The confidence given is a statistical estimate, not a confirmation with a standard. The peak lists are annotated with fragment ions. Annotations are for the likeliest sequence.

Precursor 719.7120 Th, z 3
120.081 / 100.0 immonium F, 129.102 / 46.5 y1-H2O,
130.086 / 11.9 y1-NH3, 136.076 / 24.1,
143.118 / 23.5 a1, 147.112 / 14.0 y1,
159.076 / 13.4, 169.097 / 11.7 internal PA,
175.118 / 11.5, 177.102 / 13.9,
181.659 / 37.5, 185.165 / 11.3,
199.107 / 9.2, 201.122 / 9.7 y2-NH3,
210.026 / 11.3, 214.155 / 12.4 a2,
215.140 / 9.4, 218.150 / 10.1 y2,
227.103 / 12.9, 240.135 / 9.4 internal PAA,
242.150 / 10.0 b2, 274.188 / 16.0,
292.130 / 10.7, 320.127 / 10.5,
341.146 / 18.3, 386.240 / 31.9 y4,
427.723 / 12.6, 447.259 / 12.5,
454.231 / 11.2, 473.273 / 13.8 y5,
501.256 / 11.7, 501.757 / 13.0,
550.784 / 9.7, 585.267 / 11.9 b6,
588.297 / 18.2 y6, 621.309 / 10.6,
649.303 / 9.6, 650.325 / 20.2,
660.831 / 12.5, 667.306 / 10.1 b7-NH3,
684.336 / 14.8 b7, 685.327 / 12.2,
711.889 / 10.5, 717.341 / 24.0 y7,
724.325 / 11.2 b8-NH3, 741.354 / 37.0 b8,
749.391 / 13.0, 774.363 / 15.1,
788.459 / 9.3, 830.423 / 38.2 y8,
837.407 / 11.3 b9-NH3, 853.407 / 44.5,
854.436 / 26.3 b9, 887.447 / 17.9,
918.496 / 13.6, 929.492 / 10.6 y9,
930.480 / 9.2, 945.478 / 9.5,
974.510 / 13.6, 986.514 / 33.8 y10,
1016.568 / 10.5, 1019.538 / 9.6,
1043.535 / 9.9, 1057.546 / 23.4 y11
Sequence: (cam)-LAGGNDVGIFVAGVLEDSPAAK
Est. probability: 35%
Next best: LAGGND(cam)VGIFVAGVLEDSPAAK - 30%
The fragments leave the site open.

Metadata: Organism(s): Mus musculus. Recorded for this sample: material: keratinocytes; genotype: Cre-inducible TurboID-MAP3K1 transgenic. Enzyme: trypsin. The instrument was Orbitrap Eclipse, and the fragmentation method was HCD.